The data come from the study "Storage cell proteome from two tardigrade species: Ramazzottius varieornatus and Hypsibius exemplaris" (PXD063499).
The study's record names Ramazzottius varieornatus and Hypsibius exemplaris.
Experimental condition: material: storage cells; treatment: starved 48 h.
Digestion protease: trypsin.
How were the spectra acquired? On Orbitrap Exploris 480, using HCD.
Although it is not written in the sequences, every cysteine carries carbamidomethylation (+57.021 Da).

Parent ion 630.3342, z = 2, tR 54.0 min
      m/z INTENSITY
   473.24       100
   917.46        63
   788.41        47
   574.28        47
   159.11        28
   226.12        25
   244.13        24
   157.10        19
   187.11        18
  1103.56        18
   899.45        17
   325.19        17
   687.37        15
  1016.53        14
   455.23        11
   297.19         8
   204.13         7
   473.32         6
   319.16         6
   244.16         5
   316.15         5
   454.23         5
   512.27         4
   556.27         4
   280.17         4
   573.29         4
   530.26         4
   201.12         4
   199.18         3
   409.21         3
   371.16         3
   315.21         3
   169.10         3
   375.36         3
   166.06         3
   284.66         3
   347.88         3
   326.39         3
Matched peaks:
204.13 → y2 +GK
319.16 → y3 +D
473.24 → y5 +PG
574.28 → y6 +T
687.37 → y7 +I
788.41 → y8 +T
917.46 → y9 +E
1016.53 → y10 +V
1103.56 → y11 +S
157.10 → b2 +GV
244.13 → b3 +S
573.29 → b6 +VET
187.11 → y2-NH3
455.23 → y5-H2O
556.27 → y6-H2O
899.45 → y9-H2O
226.12 → b3-H2O
325.19 → b4-H2O
454.23 → b5-H2O
316.15 → SVE internal
371.16 → TPGD internal
Candidate peptides: {"GVSVETITPGDGK": 0.90}
Formula: C53H90N14O21 | Intensity explained: 84% | Bond coverage: 9 of 12 | From protein: peptidylprolyl isomerase (BV898_14646, A0A9X6RJR7) | Protein's organism: Hypsibius exemplaris | Termini: one end was not made by the enzyme